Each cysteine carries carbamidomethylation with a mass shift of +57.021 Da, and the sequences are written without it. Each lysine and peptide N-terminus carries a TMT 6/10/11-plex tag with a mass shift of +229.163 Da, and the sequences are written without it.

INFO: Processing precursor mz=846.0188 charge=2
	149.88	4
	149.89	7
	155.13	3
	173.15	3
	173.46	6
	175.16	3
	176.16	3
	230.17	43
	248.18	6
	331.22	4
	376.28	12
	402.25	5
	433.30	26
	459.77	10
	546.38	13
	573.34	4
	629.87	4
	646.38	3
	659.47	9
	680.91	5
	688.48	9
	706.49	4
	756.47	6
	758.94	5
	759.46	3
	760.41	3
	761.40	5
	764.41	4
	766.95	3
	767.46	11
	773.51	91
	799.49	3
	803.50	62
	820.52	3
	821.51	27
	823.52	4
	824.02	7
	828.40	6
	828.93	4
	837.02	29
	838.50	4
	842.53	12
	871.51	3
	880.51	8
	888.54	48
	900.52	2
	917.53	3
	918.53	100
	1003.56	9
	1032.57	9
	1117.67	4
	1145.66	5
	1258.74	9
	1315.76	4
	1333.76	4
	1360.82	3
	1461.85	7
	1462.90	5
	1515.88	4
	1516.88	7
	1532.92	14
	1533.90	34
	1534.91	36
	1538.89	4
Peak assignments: 376.28 -> y1 | 433.30 -> y2 | 546.38 -> y3 | 659.47 -> y4 | 773.51 -> y5 | 888.54 -> y6 | 1003.56 -> y7 | 1360.82 -> y8 | 680.91 -> y8^2+ | 331.22 -> b1 | 688.48 -> b2 | 803.50 -> b3 | 918.53 -> b4 | 459.77 -> b4^2+ | 1032.57 -> b5 | 1145.66 -> b6 | 573.34 -> b6^2+ | 1258.74 -> b7 | 629.87 -> b7^2+ | 1315.76 -> b8 | 871.51 -> y6-17 | 900.52 -> b4-18 | 1117.67 -> a6 | 837.02 -> precursor-18^2+ | 230.17 -> tag ion
Peptide: TKDN(+0.98)NLLGK
P(correct): 0.99
Formula: C66[13C]12H134N15[15N]3O22
Calculated mass: 1690.0234 Da
Precursor error: -0.2 ppm
Intensity explained: 65%
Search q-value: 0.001

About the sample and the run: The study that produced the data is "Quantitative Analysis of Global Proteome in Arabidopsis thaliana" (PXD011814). The sample is from Arabidopsis thaliana. Quantitative proteomics of Arabidopsis thaliana seedlings comparing the gr1 mutant with wild type. Samples were TMT 6-plex labelled, pooled and fractionated by high pH reverse-phase HPLC, so each run is one fraction of the mixed sample. Sample details: material: seedling. For digestion, trypsin was used. Instrument: Q Exactive, HCD.